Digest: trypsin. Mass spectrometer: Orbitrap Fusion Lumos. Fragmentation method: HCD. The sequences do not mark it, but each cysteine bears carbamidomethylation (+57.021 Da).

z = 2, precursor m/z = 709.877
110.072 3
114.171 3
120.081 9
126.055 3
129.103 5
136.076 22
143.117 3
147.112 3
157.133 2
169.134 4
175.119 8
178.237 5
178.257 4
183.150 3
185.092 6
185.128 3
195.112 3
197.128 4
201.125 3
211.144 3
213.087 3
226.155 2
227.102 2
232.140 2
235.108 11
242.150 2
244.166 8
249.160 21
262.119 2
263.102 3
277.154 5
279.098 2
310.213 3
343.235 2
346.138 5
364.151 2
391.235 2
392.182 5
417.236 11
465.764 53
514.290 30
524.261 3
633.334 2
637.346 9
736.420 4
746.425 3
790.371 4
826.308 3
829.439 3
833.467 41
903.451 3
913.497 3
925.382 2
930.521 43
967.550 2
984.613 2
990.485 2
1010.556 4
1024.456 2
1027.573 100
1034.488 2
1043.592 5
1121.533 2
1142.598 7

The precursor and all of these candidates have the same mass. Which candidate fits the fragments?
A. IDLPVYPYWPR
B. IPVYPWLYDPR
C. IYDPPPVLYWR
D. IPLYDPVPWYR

Option C, IYDPPPVLYWR. Matching b and y ions: 1 for A, 3 for B, 13 for C and 3 for D.

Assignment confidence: very strong
Annotated peaks: 136.076 = immonium Y, 169.134 = internal PV-CO, 175.119 = y1, 185.092 = internal DP-CO, 195.112 = internal PP, 197.128 = internal PV, 213.087 = internal DP, 249.160 = a2, 277.154 = b2, 279.098 = internal YD, 310.213 = internal PVL, 391.235 = internal PPPV, 392.182 = b3, 417.236 = y6++, 465.764 = y7++, 514.290 = y8++, 524.261 = y3, 637.346 = y4, 736.420 = y5, 833.467 = y6, 913.497 = y7-NH3, 930.521 = y7, 1010.556 = y8-NH3, 1027.573 = y8, 1142.598 = y9
Probable second peptide in the scan: IALSMITAAEADGR (2+, m/z 709.87): 185.128 = b2, 232.140 = y2, 790.371 = y8, 903.451 = y9, 1034.488 = y10, 1121.533 = y11